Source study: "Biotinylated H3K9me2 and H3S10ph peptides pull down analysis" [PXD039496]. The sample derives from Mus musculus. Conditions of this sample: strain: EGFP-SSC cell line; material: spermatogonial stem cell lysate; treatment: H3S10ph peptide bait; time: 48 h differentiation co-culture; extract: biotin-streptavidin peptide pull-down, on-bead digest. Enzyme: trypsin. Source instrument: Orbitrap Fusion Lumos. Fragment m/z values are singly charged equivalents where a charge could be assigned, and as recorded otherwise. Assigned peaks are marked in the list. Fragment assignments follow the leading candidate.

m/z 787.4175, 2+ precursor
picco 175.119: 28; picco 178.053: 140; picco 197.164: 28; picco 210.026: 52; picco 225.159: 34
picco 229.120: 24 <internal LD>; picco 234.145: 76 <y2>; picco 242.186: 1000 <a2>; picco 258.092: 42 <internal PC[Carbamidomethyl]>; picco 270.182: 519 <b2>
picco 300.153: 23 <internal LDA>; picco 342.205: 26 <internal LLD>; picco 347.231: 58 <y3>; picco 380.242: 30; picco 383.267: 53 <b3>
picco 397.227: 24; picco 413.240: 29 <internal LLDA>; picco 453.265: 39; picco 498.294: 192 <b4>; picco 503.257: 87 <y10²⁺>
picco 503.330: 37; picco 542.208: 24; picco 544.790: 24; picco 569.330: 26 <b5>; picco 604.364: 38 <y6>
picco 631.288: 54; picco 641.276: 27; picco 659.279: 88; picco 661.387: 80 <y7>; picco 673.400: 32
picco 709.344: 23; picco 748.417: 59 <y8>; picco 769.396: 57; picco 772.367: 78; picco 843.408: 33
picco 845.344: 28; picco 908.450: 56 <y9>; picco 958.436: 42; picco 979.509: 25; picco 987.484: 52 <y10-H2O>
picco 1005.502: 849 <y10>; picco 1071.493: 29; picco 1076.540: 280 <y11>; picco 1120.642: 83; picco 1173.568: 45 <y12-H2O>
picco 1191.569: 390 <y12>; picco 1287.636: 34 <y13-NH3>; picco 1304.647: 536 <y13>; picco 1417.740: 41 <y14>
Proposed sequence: [Carbamidomethyl]-VLLDAPC[Carbamidomethyl]SGTGVISK
ID confidence: leaning
Competing matches: n/a